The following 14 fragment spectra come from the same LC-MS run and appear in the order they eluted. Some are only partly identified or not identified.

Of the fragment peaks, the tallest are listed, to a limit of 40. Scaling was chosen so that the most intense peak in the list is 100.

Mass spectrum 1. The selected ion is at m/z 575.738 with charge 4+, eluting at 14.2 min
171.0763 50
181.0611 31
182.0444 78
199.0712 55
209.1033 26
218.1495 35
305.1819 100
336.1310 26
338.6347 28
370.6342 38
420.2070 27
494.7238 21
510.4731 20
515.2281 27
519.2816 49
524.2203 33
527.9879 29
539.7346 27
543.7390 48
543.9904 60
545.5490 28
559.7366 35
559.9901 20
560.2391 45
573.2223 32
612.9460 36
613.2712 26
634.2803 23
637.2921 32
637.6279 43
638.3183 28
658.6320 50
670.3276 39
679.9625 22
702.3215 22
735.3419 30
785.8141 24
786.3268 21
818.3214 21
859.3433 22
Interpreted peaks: 218.1495 -> y2 +AK | 305.1819 -> y3 +S | 420.2070 -> y4 +D | 519.2816 -> y5 +V | 702.3215 -> y12^2+ | 634.2803 -> y16^3+ | 679.9625 -> y17^3+ +H | 735.3419 -> y7-H2O | 199.0712 -> b2-CH4SO | 336.1310 -> b3-CH4SO | 559.7366 -> parent-CH4SO^4+ | 559.9901 -> parent-CH4SO^4+ iso1 | 560.2391 -> parent-CH4SO^4+ iso2
Ranked matches:
  DM[Oxidation]HAC[Carbamidomethyl]HEHRPEMAM[Dioxidation]VDSAK 15%
  DM[Oxidation]HAC[Carbamidomethyl]HEHRPEM[Dioxidation]AMVDSAK 10%
  DMHAC[Carbamidomethyl]HEHRPEM[Dioxidation]AM[Oxidation]VDSAK 10%
Positional isomers that this scan does not fully resolve.

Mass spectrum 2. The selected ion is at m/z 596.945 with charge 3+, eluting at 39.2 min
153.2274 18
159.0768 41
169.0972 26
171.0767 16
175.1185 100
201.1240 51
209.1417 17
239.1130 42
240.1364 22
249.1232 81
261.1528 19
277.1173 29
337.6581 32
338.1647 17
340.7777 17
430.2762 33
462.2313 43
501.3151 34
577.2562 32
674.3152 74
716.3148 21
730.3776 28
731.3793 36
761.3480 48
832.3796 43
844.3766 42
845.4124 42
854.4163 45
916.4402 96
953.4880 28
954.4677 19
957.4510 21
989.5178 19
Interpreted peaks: 175.1185 -> y1 +R | 462.2313 -> y4 +DTA | 577.2562 -> y5 +D | 674.3152 -> y6 +P | 337.6581 -> y6^2+ | 761.3480 -> y7 +S | 832.3796 -> y8 +A | 716.3148 -> b6 | 844.3766 -> b7 +Q | 957.4510 -> b8 +L | 201.1240 -> a2 | 159.0768 -> internal-AS
Ranked matches:
  DLKDN[Deamidated]EQLASPDDTAR 85%
Molecular formula: C72H117N21O32

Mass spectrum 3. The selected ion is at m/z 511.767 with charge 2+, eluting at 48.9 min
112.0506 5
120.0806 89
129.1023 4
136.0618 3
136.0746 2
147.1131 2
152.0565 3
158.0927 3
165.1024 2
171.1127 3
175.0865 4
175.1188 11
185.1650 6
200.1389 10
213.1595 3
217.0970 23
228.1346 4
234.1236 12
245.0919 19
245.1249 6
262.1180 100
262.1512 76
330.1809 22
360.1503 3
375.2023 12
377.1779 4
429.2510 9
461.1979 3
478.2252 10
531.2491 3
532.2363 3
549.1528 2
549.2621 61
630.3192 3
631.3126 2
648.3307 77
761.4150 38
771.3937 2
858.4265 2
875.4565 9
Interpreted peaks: 175.1188 -> y1 +R | 262.1512 -> y2 +S | 377.1779 -> y3 +D | 478.2252 -> y4 +T | 549.2621 -> y5 +A | 648.3307 -> y6 +V | 761.4150 -> y7 +I | 875.4565 -> y8 +N | 262.1180 -> b2 +FN | 375.2023 -> b3 +I | 158.0927 -> y1-NH3 | 245.1249 -> y2-NH3 | 360.1503 -> y3-NH3 | 461.1979 -> y4-NH3 | 531.2491 -> y5-H2O | 532.2363 -> y5-NH3 | 630.3192 -> y6-H2O | 858.4265 -> y8-NH3 | 245.0919 -> b2-NH3 | 234.1236 -> a2 | 171.1127 -> internal-VA | 185.1650 -> internal-IV-CO | 200.1389 -> internal-NI-CO | 213.1595 -> internal-IV | 228.1346 -> internal-NI | 120.0806 -> Imm-F
Ranked matches:
  FNIVATDSR 99%
Molecular formula: C44H71N13O15

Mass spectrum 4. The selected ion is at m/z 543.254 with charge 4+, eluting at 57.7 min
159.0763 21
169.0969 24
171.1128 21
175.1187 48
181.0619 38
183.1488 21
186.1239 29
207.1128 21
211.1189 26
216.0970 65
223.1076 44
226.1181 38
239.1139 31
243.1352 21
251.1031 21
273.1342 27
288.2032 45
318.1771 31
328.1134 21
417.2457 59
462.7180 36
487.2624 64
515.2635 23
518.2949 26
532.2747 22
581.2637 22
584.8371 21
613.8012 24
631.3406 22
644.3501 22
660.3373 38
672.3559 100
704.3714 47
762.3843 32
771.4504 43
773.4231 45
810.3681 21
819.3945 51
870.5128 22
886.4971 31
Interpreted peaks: 318.1771 -> y3 +GNK | 417.2457 -> y4 +V | 532.2747 -> y5 +D | 631.3406 -> y6 +V | 762.3843 -> y7 +M | 613.8012 -> y12^2+ | 216.0970 -> b2 +SQ
Ranked matches:
  SQLTHFDN[Deamidated]AGQAHMVDVGNK 80%

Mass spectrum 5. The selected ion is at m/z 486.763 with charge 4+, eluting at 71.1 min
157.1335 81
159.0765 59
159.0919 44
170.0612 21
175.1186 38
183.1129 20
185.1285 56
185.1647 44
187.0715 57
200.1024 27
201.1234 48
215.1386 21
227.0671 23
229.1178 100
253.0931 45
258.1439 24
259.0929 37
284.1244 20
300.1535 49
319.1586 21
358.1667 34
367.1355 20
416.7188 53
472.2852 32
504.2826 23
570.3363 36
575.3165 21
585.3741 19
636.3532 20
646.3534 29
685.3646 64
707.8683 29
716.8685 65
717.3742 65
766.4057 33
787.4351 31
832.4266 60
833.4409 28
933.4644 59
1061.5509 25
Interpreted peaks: 319.1586 -> y3 +GDK | 504.2826 -> y4 +K[Carbamidomethyl] | 575.3165 -> y5 +A | 646.3534 -> y6 +A | 933.4644 -> y9 +SEA | 1061.5509 -> y10 +K | 716.8685 -> y13^2+ +EEL | 766.4057 -> y14^2+ +V | 229.1178 -> b2 +ID | 300.1535 -> b3 +A | 685.3646 -> b13^2+ | 707.8683 -> y13-H2O^2+ | 833.4409 -> b16-NH3^2+ | 201.1234 -> a2 | 717.3742 -> y13^2+ iso1
Ranked matches:
  IDALVEELKSEAAAK[Carbamidomethyl]GDK 65%
  IDALVEELKSEAAAKGDK[Carbamidomethyl] 5%
Positional isomers that this scan does not fully resolve.

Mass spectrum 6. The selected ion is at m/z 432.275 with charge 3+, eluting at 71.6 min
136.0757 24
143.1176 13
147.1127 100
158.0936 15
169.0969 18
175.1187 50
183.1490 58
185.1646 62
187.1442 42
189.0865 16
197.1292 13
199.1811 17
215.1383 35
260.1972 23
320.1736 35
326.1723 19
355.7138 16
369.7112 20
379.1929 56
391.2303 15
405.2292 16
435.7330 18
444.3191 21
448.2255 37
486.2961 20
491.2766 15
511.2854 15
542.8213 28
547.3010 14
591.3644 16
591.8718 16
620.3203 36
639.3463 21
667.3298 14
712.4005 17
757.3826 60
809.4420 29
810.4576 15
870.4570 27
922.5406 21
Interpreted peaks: 147.1127 -> y1 +K | 260.1972 -> y2 +I | 187.1442 -> y3^2+ +L | 444.3191 -> y4 +A | 486.2961 -> y8^2+ | 591.3644 -> y10^2+ +PL | 922.5406 -> b8 | 183.1490 -> a2 | 326.1723 -> internal-PLD | 511.2854 -> internal-PLDK[Carbamidomethyl] | 639.3463 -> internal-PLDK[Carbamidomethyl]Q | 591.8718 -> y10^2+ iso1
Ranked matches:
  LPLDK[Carbamidomethyl]QVALIK 70%

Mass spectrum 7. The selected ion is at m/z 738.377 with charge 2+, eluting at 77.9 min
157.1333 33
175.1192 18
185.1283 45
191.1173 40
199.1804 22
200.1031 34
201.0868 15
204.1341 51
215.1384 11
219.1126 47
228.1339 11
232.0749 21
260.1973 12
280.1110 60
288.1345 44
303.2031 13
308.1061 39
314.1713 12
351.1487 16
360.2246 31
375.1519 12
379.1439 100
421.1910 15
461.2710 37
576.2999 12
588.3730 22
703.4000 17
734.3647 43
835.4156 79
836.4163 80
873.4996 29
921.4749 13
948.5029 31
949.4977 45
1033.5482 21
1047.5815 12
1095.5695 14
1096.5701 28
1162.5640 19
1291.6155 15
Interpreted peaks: 260.1973 -> y2 +LK | 588.3730 -> y6 | 703.4000 -> y7 +D | 873.4996 -> y9 +GL | 1291.6155 -> y12 +EEC[Carbamidomethyl] | 185.1283 -> b2 +IA | 314.1713 -> b3 +E | 157.1333 -> a2
Ranked matches:
  IAEEC[Carbamidomethyl]GLDGASLLK 99%
Molecular formula: C62H106N16O23S

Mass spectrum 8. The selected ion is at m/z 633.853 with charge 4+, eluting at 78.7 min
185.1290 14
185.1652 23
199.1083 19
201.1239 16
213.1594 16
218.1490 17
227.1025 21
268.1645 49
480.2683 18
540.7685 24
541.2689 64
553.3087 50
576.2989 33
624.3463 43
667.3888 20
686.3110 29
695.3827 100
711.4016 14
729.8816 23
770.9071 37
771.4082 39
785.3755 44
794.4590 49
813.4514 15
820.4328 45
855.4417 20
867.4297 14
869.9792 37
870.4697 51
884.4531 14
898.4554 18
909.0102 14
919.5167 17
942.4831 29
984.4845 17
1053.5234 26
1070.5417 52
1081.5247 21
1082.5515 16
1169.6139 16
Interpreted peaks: 218.1490 -> y2 +AK | 576.2989 -> y6 | 770.9071 -> y16^2+ | 820.4328 -> y17^2+ +V | 869.9792 -> y18^2+ +V | 919.5167 -> y19^2+ +V | 553.3087 -> b5 | 624.3463 -> b6 +A | 695.3827 -> b7 +A | 794.4590 -> b8 +V | 201.1239 -> y2-NH3 | 667.3888 -> a7 | 771.4082 -> y16^2+ iso1
Ranked matches:
  RLPAN[Deamidated]AAVVVENRPGAGGIIGTEAAK 85%
Molecular formula: C109H186N34O35

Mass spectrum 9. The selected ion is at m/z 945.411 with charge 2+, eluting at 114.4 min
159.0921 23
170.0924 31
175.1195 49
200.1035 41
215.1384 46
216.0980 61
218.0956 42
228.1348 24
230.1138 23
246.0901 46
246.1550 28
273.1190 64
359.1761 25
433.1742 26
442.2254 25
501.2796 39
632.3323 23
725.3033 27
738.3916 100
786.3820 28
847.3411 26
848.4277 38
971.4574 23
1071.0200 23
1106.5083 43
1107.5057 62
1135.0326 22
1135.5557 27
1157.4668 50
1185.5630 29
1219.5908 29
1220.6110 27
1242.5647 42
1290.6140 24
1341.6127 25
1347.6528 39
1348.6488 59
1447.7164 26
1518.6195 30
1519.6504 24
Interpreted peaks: 433.1742 -> y4 | 847.3411 -> y8 | 1157.4668 -> y10 +YF | 1518.6195 -> y13 +DFV | 216.0980 -> b2 +SQ | 273.1190 -> b3 +G
Ranked matches:
  SQGVDFVYFGGYHPEMG 85%
Molecular formula: C87H116N20O26S

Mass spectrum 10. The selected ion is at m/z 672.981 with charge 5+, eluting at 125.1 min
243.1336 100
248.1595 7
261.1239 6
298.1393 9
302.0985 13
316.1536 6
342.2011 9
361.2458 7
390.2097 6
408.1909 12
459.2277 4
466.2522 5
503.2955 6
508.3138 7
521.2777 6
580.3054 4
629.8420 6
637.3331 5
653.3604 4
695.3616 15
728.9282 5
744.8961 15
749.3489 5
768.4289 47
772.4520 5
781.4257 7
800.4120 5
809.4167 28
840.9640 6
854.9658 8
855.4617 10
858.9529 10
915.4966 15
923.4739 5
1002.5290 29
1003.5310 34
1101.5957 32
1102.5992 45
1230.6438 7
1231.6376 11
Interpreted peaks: 390.2097 -> y3 +TNR | 503.2955 -> y4 +I | 728.9282 -> y13^2+ | 781.4257 -> b15^2+ | 521.2777 -> b15^3+ | 854.9658 -> b16^2+ +F | 1102.5992 -> b21^2+ | 1230.6438 -> b11-NH3 | 855.4617 -> b16^2+ iso1
Ranked matches:
  VRDVIALSQQHGISGFPVLEGK[Carbamidomethyl]TVVGIITNR 30%

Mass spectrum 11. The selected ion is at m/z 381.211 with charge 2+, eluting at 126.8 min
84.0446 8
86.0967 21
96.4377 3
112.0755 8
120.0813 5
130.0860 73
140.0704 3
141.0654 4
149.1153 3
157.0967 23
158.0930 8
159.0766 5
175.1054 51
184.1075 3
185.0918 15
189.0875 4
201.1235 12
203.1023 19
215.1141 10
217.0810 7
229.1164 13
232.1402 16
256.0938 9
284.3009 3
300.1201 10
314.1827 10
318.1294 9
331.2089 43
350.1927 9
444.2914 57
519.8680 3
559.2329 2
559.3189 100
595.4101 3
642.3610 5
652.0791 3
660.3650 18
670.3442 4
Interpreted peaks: 232.1402 -> y2 +GR | 331.2089 -> y3 +V | 444.2914 -> y4 +I | 559.3189 -> y5 +D | 660.3650 -> y6 +T | 203.1023 -> b2 +TT | 318.1294 -> b3 +D | 158.0930 -> y1-NH3 | 215.1141 -> y2-NH3 | 314.1827 -> y3-NH3 | 642.3610 -> y6-H2O | 185.0918 -> b2-H2O | 300.1201 -> b3-H2O | 175.1054 -> a2 | 157.0967 -> internal-VG | 189.0875 -> internal-TD-CO | 201.1235 -> internal-DI-CO | 217.0810 -> internal-TD | 229.1164 -> internal-DI | 86.0967 -> Imm-L/I
Ranked matches:
  TTDIVGR 99%
Molecular formula: C31H56N10O12

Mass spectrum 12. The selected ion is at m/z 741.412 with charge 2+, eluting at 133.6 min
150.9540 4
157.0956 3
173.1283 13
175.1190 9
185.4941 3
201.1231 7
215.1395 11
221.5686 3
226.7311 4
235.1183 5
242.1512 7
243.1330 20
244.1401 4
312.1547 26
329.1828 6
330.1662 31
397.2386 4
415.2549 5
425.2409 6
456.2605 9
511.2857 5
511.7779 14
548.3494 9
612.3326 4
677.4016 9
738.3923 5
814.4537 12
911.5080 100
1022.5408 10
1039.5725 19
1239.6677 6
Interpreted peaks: 175.1190 -> y1 +R | 548.3494 -> y4 +LLF | 677.4016 -> y5 +E | 814.4537 -> y6 +H | 911.5080 -> y7 +P | 456.2605 -> y7^2+ | 1039.5725 -> y8 +Q | 1239.6677 -> y10 +SI | 243.1330 -> b2 +LE | 330.1662 -> b3 +S | 1022.5408 -> y8-NH3 | 511.2857 -> y8-H2O^2+ | 511.7779 -> y8-NH3^2+ | 312.1547 -> b3-H2O | 425.2409 -> b4-H2O | 215.1395 -> a2 | 173.1283 -> internal-SI-CO | 201.1231 -> internal-SI | 235.1183 -> internal-PH | 242.1512 -> internal-IQ | 329.1828 -> internal-SIQ
Ranked matches:
  LESIQPHELLFR 99%
Molecular formula: C68H108N18O19

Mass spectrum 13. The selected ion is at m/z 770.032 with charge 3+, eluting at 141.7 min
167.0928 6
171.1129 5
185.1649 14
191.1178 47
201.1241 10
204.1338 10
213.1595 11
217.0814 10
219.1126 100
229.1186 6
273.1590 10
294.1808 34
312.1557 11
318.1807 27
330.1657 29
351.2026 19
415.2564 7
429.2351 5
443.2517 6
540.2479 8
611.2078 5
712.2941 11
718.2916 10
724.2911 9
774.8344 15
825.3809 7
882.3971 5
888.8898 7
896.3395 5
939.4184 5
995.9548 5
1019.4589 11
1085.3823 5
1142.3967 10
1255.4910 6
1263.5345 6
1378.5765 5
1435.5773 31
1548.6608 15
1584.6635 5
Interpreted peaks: 294.1808 -> y2 +FK | 540.2479 -> y4 +MD | 712.2941 -> y6 +GD | 825.3809 -> y7 +L | 1019.4589 -> y8 +H[Carbamidomethyl] | 1263.5345 -> y10 +ED | 1435.5773 -> y12 +GD | 718.2916 -> y12^2+ | 1548.6608 -> y13 +L | 774.8344 -> y13^2+ | 888.8898 -> y15^2+ +DI | 939.4184 -> y16^2+ +T | 995.9548 -> y17^2+ +L | 219.1126 -> b2 +FA | 318.1807 -> b3 +V | 191.1178 -> a2 | 171.1129 -> internal-AV | 185.1649 -> internal-VL-CO | 201.1241 -> internal-DI-CO | 213.1595 -> internal-VL | 217.0814 -> internal-TD | 229.1186 -> internal-DI | 312.1557 -> internal-LTD-H2O | 330.1657 -> internal-LTD | 429.2351 -> internal-VLTD | 443.2517 -> internal-LTDI
Ranked matches:
  FAVLTDILGDEDH[Carbamidomethyl]LGDMDFK 65%

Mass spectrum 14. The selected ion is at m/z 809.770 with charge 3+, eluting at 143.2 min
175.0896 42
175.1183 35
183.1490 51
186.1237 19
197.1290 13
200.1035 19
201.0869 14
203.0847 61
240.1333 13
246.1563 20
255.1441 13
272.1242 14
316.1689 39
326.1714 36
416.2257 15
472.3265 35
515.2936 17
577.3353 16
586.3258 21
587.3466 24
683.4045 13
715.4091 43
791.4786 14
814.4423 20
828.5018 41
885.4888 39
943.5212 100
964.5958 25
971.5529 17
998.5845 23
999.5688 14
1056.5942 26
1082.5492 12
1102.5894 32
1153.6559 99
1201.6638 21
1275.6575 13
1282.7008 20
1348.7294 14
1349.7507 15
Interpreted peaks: 175.1183 -> y1 +R | 246.1563 -> y2 +A | 472.3265 -> y4 +LL | 587.3466 -> y5 +D | 715.4091 -> y6 +Q | 828.5018 -> y7 +I | 943.5212 -> y8 +D | 1056.5942 -> y9 +I | 1153.6559 -> y10 +P | 577.3353 -> y10^2+ | 1282.7008 -> y11 +E | 203.0847 -> b2 +AM | 316.1689 -> b3 +L | 814.4423 -> b7 | 885.4888 -> b8 +A | 998.5845 -> b9 +L | 175.0896 -> a2 | 201.0869 -> internal-EA | 326.1714 -> internal-PID
Ranked matches:
  AMLLAK[Carbamidomethyl]EALM[Oxidation]EPIDIQDLLAR 70%

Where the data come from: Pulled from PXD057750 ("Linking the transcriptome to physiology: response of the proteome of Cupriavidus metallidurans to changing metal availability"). This one is from Cupriavidus metallidurans CH34. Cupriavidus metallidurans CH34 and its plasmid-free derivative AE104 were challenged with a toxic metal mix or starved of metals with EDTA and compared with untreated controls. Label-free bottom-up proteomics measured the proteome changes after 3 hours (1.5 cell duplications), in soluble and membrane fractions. Recorded for this sample: medium: Tris-buffered mineral salt medium with sodium gluconate. The digestion used trypsin. Recorded with HCD fragmentation (instrument: Orbitrap Exploris 480).